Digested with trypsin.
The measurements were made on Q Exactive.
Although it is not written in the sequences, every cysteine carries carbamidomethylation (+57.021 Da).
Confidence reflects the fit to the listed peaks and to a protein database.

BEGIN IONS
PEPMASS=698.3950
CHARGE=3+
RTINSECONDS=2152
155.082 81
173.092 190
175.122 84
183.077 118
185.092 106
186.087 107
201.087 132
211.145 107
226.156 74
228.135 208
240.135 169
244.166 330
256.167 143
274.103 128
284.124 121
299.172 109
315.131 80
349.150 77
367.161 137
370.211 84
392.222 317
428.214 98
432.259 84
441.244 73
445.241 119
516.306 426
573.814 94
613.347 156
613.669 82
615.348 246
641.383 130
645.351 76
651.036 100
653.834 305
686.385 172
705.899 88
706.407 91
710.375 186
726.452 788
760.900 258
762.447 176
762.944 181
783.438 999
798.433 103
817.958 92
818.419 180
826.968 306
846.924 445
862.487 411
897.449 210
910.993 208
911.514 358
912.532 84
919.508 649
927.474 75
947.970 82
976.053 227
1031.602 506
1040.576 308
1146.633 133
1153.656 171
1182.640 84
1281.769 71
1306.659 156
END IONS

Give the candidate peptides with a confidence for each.
#1 AALNAELEKIEKPAGISNPK | very strong, 99%

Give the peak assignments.
y8 783.44; y17++ 919.51; y16++ 862.49; y2 244.17; y8++ 392.22; y10 1040.58; y15++ 826.97; y6 615.35; y18++ 976.05; internal LN 228.14; y17-NH3++ 910.99; internal AE-CO 173.09; y14++ 13C 762.94; y14++ 762.45; y7 686.39; y11 1153.66; b3 256.17; internal AE 201.09; y12++ 641.38; y4 445.24; internal AE-H2O 183.08; y6-H2O++ 299.17; internal NA 186.09; y18+++ 651.04; y4-NH3 428.21; y15-H2O++ 817.96; y13++ 13C 706.41; y13++ 705.90; b4 370.21; b11 1182.64; internal NAE 315.13; y2-H2O 226.16; b5 441.24